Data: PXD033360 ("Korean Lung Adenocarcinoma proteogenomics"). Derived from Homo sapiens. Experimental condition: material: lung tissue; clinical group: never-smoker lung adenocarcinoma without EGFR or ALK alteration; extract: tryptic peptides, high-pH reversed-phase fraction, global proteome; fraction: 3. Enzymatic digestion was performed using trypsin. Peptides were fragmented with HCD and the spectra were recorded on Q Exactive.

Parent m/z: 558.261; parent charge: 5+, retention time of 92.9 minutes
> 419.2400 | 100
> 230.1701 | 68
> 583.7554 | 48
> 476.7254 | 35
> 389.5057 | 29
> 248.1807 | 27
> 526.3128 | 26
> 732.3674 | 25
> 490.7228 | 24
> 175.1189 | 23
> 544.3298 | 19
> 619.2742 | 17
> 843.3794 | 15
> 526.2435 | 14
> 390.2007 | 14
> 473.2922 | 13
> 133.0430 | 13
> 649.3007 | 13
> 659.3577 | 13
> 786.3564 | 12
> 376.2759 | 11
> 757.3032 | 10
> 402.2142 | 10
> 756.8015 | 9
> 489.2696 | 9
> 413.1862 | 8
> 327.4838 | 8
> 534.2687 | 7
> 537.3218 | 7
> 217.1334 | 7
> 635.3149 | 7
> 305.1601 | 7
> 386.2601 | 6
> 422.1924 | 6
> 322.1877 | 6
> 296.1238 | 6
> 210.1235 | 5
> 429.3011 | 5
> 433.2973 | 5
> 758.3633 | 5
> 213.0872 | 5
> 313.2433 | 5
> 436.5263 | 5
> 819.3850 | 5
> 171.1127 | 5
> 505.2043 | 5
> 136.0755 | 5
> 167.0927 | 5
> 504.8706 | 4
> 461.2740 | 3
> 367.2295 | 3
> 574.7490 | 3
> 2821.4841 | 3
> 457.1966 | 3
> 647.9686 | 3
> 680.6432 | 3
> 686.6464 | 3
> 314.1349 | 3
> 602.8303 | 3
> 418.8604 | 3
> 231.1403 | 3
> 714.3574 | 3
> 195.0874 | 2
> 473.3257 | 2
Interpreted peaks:
ion	m/z
y3	419.2400
intact tag	230.1701
b8^2+	583.7554
b8^3+	389.5057
y6	732.3674
b6^2+	490.7228
y1	175.1189
internal DAK(tmt)	544.3298
b9^2+	619.2742
b5	843.3794
b7^2+	526.2435
b1	390.2007
internal K(tmt)D	473.2922
Imm-C(cam)	133.0430
b3	649.3007
internal DAK(tmt)D	659.3577
b4	786.3564
b11^2+ isotope	757.3032
y3-NH3	402.2142
b11^2+	756.8015
b2	489.2696
b9^3+	413.1862
b6^3+	327.4838
y4	534.2687
y5	635.3149
y2-NH3	305.1601
b5^2+	422.1924
y2	322.1877
internal DPT-H2O	296.1238
y3^2+	210.1235
internal AK(tmt)	429.3011
a4	758.3633
internal DP	213.0872
b11^3+ isotope	505.2043
internal HG-CO	167.0927
b11^3+	504.8706
a2	461.2740
b8-H2O^2+	574.7490
internal DPT	314.1349
y8^2+	602.8303
y6-H2O	714.3574
internal HG	195.0874
Suggested sequence: (tmt)-C(cam)VC(cam)HGHADAC(cam)DAK(tmt)DPTDPFR, probability 0.99
PTMs: a TMT 6/10/11-plex tag on the N-terminus, carbamidomethylation on C1, carbamidomethylation on C3, carbamidomethylation on C10 and a TMT 6/10/11-plex tag on K13
Calculated monoisotopic mass: 2786.2729 Da
Taxon: Homo sapiens
Order not shown by the fragments: C10-D11, K13-D14